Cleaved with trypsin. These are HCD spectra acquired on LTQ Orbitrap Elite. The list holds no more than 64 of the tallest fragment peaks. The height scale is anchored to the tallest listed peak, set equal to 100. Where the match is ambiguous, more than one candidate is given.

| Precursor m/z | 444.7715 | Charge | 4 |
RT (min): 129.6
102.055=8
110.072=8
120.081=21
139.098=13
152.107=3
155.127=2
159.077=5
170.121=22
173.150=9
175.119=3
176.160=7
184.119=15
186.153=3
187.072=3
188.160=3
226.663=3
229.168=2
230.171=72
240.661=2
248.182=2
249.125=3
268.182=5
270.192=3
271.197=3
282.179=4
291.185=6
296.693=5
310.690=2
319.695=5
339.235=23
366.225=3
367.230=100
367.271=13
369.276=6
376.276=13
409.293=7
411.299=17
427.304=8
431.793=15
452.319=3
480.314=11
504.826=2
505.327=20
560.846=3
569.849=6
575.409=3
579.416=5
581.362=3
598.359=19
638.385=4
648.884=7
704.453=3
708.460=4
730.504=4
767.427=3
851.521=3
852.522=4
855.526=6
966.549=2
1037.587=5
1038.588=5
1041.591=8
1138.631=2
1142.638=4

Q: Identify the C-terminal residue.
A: K, that is, lysine.

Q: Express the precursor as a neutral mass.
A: 1775.057 Da, the result of (m/z minus 1.00728) times 4.

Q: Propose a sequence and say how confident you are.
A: (tmt)-HLTGEFEK(tmt)K(tmt)
Confidence: confident, 99%

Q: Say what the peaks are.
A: 376.276 [y1] | 367.271 [y2++] | 431.793 [y3++] | 505.327 [y4++] | 569.849 [y5++] | 598.359 [y6++] | 648.884 [y7++] | 367.230 [b1] | 184.119 [b1++] | 480.314 [b2] | 240.661 [b2++] | 581.362 [b3] | 291.185 [b3++] | 638.385 [b4] | 319.695 [b4++] | 767.427 [b5] | 560.846 [y5-H2O++] | 282.179 [b3-H2O++] | 310.690 [b4-H2O++] | 339.235 [a1] | 452.319 [a2] | 159.077 [internal TG] | 187.072 [internal GE] | 102.055 [immonium E] | 110.072 [immonium H] | 120.081 [immonium F] | 230.171 [intact tag]